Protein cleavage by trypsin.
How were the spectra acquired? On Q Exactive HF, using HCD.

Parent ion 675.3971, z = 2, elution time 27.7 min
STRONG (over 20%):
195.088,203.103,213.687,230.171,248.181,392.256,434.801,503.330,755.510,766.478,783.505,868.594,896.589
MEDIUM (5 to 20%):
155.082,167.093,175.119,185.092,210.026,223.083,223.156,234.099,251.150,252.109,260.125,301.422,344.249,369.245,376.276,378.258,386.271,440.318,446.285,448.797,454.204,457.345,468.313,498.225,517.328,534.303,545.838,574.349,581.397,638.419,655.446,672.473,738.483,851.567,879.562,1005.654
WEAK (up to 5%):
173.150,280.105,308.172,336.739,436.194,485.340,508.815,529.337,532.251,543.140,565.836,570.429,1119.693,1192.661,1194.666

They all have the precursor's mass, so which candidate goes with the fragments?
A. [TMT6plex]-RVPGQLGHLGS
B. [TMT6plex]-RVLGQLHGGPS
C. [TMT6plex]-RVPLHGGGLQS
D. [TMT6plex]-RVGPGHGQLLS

Select B ([TMT6plex]-RVLGQLHGGPS).

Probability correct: 0.99
Explained peaks: internal-GP = 155.082 | internal-HG-CO = 167.093 | y2-H2O = 185.092 | internal-HG = 195.088 | y2 = 203.103 | internal-LH-CO = 223.156 | tag ion = 230.171 | internal-LH = 251.150 | internal-HGG = 252.109 | y3 = 260.125 | internal-LHG = 308.172 | b1 = 386.271 | b5++ = 392.256 | y5-H2O = 436.194 | b6++ = 448.797 | y5 = 454.204 | a2 = 457.345 | b2-NH3 = 468.313 | b2 = 485.340 | b7-NH3++ = 508.815 | b7++ = 517.328 | b8++ = 545.838 | b9-NH3++ = 565.836 | a3 = 570.429 | b9++ = 574.349 | b3-NH3 = 581.397 | b4-NH3 = 638.419 | b4 = 655.446 | a5 = 755.510 | b5-NH3 = 766.478 | b5 = 783.505 | a6 = 868.594 | b6-NH3 = 879.562 | b6 = 896.589